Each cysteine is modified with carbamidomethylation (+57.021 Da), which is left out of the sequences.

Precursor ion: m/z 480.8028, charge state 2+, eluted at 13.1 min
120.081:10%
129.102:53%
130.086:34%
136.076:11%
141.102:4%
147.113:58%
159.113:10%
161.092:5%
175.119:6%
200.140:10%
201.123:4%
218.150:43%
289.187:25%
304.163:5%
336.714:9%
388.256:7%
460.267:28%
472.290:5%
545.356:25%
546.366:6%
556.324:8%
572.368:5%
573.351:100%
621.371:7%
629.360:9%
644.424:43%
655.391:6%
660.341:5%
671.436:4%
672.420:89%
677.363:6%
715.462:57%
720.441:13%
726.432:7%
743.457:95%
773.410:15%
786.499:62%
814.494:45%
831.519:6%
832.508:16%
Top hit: RGVFIVAAK (very strong)
Monoisotopic mass: 959.5916 Da; Precursor mass error: -0.6 ppm; Intensity explained: 87%; Cleavages seen: 5 of 8; Protein match: 3-ketoacyl-CoA thiolase, mitochondrial (Acaa2, Q8BWT1); Position in protein: 5-13; Species: Mus musculus; Precursor neutral mass: 959.591 Da; Termini: one end was not made by the enzyme; Order not fixed by the main ion series: R1-F4
Fragment ions: imm F 120.08 | y(1)-H2O 129.10 | y(1)-NH3 130.09 | y(1) 147.11 | y(2)-H2O 200.14 | y(2)-NH3 201.12 | y(2) 218.15 | y(3) 289.19 | int(GVF) 304.16 | b(6) 2+ 336.71 | y(4) 388.26 | b(4) 460.27 | precursor-NH3 2+ 472.29 | a(5) 545.36 | b(5)-NH3 556.32 | b(5) 573.35 | a(6) 644.42 | b(6)-NH3 655.39 | b(6) 672.42 | a(7) 715.46 | b(7)-NH3 726.43 | b(7) 743.46 | a(8) 786.50 | b(8) 814.49

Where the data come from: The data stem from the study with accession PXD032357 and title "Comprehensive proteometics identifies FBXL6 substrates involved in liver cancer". Organism: Mus musculus. Sample conditions: material: liver tissue; health: tumour-adjacent tissue. Digestion enzyme: trypsin. MS2 spectra: HCD, acquired on Orbitrap Fusion.